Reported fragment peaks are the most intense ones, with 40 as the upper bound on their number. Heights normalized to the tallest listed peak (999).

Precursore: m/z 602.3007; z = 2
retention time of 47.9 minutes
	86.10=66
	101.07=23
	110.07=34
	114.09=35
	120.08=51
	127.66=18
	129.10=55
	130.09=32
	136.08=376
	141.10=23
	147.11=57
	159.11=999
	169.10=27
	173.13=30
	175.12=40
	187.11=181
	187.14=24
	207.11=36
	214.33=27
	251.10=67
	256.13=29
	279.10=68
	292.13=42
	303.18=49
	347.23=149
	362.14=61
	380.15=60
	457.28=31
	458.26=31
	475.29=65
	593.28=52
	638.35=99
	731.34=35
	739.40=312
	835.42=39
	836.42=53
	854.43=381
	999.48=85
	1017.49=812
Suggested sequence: SVYDTYQSLK
Chance of being right: 0.99
Molecular formula: C54H82N12O19
Calculated monoisotopic mass: 1202.5819 Da
Precursor error: +4.1 ppm
Explained intensity: 89%
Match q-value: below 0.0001
Neutral mass: 1202.587 Da
Order not shown by the fragments: S1-V2, S8-L9
What each peak is:
	86.10=66 = imm(L/I)
	101.07=23 = imm(Q)
	110.07=34 = none
	114.09=35 = none
	120.08=51 = none
	127.66=18 = none
	129.10=55 = y1-18
	130.09=32 = y1-17
	136.08=376 = imm(Y)
	141.10=23 = none
	147.11=57 = y1
	159.11=999 = a2
	169.10=27 = b2-18
	173.13=30 = none
	175.12=40 = none
	187.11=181 = b2
	187.14=24 = none
	207.11=36 = none
	214.33=27 = none
	251.10=67 = int. YD-28
	256.13=29 = none
	279.10=68 = int. YD
	292.13=42 = int. YQ
	303.18=49 = none
	347.23=149 = y3
	362.14=61 = int. YDT-18
	380.15=60 = int. YDT
	457.28=31 = y4-18
	458.26=31 = y4-17
	475.29=65 = y4
	593.28=52 = none
	638.35=99 = y5
	731.34=35 = none
	739.40=312 = y6
	835.42=39 = none
	836.42=53 = y7-18
	854.43=381 = y7
	999.48=85 = y8-18
	1017.49=812 = y8

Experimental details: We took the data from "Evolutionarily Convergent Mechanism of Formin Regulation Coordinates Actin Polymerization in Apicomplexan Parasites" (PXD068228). The specimen is from Toxoplasma gondii ME49. Conditions of this sample: strain: ME49; extract: in-gel tryptic digest. Proteolysis: trypsin. Measured on Orbitrap Eclipse.